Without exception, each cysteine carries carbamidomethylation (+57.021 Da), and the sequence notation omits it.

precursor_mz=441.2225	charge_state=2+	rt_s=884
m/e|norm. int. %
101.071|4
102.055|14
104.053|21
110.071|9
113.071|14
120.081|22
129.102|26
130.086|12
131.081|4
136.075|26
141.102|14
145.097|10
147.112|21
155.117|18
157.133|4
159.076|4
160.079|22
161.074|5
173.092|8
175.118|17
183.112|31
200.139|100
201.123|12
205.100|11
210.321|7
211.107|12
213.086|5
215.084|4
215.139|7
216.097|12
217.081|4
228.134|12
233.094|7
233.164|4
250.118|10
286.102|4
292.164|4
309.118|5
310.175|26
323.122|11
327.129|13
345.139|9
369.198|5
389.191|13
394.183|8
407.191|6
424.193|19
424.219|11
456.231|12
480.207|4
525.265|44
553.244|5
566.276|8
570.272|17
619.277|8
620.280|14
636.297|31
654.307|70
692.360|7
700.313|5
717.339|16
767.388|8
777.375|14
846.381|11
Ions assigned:
200.139: a(2)
654.307: y(5)
525.265: y(4)
636.297: y(5)-H2O
136.075: imm. Y
310.175: y(2)
129.102: y(1)-H2O
147.112: y(1)
102.055: imm. E
327.129: ETN-H2O internal
228.134: b(2)
130.086: y(1)-NH3
216.097: TN internal
211.107: b(2)-NH3
424.219: y(3)
345.139: ETN internal
767.388: y(6)
407.191: y(3)-NH3
292.164: y(2)-H2O
Proposed peptide: NLETNYK
Estimated confidence: confident
PTMs: none
Mass error: +1.6 ppm
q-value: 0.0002
From protein: Uncharacterized protein LOC116293367 (LOC116293367, A0A6P8HVM5)
Observed mass: 880.430 Da
Order taken from the database: none

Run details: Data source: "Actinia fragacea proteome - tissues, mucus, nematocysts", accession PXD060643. The sample was taken from Actinia fragacea. The sample: material: nematocysts; extract: SDT buffer protein extract, trypsin digest. Proteolysis was carried out with trypsin. The instrument in this experiment was Q Exactive HF.